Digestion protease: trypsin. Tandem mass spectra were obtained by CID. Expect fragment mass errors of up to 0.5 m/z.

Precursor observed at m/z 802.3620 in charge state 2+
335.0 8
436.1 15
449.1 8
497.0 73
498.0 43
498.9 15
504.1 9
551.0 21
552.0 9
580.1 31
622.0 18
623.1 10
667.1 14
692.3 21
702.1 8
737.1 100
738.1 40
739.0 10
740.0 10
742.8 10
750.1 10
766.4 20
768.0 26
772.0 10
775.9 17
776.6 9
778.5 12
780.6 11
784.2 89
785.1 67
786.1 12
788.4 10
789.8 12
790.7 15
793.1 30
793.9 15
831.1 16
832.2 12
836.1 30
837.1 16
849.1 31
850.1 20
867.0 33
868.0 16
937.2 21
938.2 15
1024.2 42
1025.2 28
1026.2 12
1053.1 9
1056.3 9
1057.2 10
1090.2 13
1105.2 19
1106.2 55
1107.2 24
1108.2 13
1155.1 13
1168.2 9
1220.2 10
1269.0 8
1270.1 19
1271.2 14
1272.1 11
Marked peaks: 335.0 -> y3+ +STK; 436.1 -> y4+ +T; 551.0 -> y5+ +D; 622.0 -> y6+ +A; 737.1 -> y7+ +D; 836.1 -> y8+ +V; 937.2 -> y9+ +T; 1024.2 -> y10+ +S; 1155.1 -> y11+ +M; 692.3 -> y13++ +ID; 580.1 -> b5+; 667.1 -> b6+ +S; 768.0 -> b7+ +T; 867.0 -> b8+ +V; 1053.1 -> b10+ +DA; 1168.2 -> b11+ +D; 750.1 -> b7-H2O+; 849.1 -> b8-H2O+; 740.0 -> a7+; 793.1 -> p-H2O++; 623.1 -> y6+ iso1; 738.1 -> y7+ iso1; 837.1 -> y8+ iso1; 850.1 -> b8-H2O+ iso1; 868.0 -> b8+ iso1; 938.2 -> y9+ iso1; 1025.2 -> y10+ iso1
Proposed peptides:
  GYIDMSTVDADTSTK, confident
Modified residues: none
Theoretical neutral mass: 1602.7083 Da
Error: +0.7 ppm
Intensity explained: 47%
Cleavages seen: 10 of 14
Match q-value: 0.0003
Precursor neutral mass: 1602.709 Da
Order taken from the database: G1-Y2, I3-D4, S13-K15